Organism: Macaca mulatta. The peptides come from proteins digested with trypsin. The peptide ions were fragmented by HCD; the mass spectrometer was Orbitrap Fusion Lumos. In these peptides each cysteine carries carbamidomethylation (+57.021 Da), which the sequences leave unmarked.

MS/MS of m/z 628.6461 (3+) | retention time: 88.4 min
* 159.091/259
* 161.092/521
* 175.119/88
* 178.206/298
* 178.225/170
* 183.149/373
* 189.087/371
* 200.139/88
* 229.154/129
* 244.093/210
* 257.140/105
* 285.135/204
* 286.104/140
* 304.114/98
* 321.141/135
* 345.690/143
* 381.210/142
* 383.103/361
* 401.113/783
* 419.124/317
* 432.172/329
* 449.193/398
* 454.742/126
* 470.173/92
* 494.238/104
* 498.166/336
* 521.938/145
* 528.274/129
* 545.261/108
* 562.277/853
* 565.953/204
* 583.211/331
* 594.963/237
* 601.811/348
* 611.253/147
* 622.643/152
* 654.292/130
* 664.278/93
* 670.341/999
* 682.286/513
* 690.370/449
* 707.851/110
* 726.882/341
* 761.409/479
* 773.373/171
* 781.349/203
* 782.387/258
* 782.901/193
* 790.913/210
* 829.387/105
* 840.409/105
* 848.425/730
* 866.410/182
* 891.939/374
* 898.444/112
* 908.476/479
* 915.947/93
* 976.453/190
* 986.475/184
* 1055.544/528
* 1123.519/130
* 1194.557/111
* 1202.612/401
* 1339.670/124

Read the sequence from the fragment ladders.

Taking the precursor at m/z 628.6461 with its charge of 3+, we get a neutral mass of 1882.916 Da.

From the C-terminus, the y series, with water plus one proton (19.018) as its origin:
y1 175.119: +156.101 = R
y3 449.193: +274.074 = a gap consistent with C(+57.02) + N
y4 562.277: +113.084 = L/I
y5 690.370: +128.093 = K
y6 761.409: +71.039 = A
y7 908.476: +147.067 = F
y8 1055.544: +147.068 = F
y9 1202.612: +147.068 = F
y10 1339.670: +137.058 = H
Final y -> MH+: 544.25 = an unassigned stretch

b ladder, starting at 1.007 for a proton, read from the N-terminus:
b2 189.087: +188.080 = a gap consistent with G + M, or S + T
b3 304.114: +115.027 = D
b4 432.172: +128.058 = Q
b5 545.261: +113.089 = L/I
b7 829.387: +284.126 = a gap consistent with F + H
b8 976.453: +147.066 = F
b9 1123.519: +147.066 = F
b10 1194.557: +71.038 = A

Reading, N- to C-terminus: {188.080}DQLHFFFAKL{274.074}R (unresolved stretches are given as masses). Read L as L or I.

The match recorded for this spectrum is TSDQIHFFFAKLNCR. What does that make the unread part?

- TS: calculated 188.080, observed 188.080
- NC(+57.02): calculated 274.074, observed 274.074
The peptide's calculated mass is 1882.915 Da.

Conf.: almost certain, 99%
Labelled peaks: 175.119: y1; 449.193: y3; 562.277: y4; 690.370: y5; 345.690: y5++; 761.409: y6; 381.210: y6++; 908.476: y7; 454.742: y7++; 1055.544: y8; 528.274: y8++; 1202.612: y9; 601.811: y9++; 1339.670: y10; 670.341: y10++; 726.882: y11++; 790.913: y12++; 848.425: y13++; 565.953: y13+++; 891.939: y14++; 594.963: y14+++; 189.087: b2; 304.114: b3; 432.172: b4; 545.261: b5; 829.387: b7; 976.453: b8; 1123.519: b9; 1194.557: b10; 286.104: b3-H2O; 161.092: a2; 622.643: precursor-H2O+++; 200.139: internal AK; 244.093: internal DQ; 257.140: internal HF-CO; 285.135: internal HF; 494.238: internal DQIH